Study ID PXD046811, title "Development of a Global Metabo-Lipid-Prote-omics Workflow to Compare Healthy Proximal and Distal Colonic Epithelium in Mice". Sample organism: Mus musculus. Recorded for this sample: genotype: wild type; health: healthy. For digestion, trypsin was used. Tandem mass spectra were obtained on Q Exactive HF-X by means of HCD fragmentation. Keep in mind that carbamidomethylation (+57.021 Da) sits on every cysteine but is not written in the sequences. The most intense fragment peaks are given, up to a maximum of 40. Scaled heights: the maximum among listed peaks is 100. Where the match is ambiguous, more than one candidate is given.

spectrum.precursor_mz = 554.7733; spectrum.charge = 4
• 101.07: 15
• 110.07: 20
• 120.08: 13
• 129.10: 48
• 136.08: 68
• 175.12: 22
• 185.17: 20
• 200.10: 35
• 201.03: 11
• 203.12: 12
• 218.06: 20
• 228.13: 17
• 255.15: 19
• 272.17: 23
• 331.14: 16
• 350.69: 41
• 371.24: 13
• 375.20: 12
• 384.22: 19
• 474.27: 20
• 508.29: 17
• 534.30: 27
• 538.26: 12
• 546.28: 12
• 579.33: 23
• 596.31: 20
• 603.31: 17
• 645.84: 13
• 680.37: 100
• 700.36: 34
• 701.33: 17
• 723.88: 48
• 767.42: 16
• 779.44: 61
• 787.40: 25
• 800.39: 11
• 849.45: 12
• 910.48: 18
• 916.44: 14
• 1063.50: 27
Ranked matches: not identified